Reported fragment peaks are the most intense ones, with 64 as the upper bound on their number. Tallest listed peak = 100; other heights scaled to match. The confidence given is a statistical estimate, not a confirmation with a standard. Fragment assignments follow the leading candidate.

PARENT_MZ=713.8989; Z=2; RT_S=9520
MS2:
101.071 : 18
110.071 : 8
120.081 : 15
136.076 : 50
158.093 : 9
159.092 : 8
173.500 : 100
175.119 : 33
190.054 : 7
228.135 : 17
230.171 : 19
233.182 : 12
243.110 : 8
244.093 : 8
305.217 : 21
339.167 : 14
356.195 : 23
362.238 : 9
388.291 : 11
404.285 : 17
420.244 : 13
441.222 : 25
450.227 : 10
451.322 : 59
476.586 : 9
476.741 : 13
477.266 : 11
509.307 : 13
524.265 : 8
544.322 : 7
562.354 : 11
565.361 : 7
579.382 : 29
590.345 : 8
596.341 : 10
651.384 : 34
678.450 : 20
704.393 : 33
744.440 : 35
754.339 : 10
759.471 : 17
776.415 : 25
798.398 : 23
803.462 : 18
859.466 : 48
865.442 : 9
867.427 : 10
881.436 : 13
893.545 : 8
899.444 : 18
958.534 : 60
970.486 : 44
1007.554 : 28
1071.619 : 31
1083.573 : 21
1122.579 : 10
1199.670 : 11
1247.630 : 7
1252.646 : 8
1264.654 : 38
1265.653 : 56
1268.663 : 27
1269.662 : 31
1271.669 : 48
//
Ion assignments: 175.119 (y1 +R), 651.384 (y5), 1007.554 (y8 +IQD), 420.244 (b1 +(tmtpro)-D), 776.415 (b4 +IQD), 158.093 (y1-NH3), 101.071 (Imm-Q), 136.076 (Imm-Y), 305.217 (intact tag)
Hits:
- (tmtpro)-DIQDIYSIR	very likely, 90%
Chemical formula: C57[13C]7H104N14[15N]2O20 | Theoretical neutral mass: 1425.7788 Da | Matched intensity: 17% | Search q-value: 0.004 | Measured neutral mass: 1425.783 Da | Order not shown by the fragments: I2-D4, I5-I8
Another precursor seems to contribute: (tmtpro)-GFSSDTALYSQVQK(tmtpro)/3 at m/z 713.73, with 451.322 (y1), 509.307 (b2), 579.382 (y2), 596.341 (b3), 678.450 (y3), 798.398 (b5), 893.545 (y5), 899.444 (b6), 970.486 (b7), 1083.573 (b8)

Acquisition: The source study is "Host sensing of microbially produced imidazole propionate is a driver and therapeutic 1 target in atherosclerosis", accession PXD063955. Taxon: Mus musculus. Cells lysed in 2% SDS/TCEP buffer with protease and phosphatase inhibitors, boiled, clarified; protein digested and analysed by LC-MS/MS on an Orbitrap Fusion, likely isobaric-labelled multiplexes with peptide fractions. The enzyme used for digestion was trypsin. The measurements used Orbitrap Fusion as the mass spectrometer and HCD for fragmentation.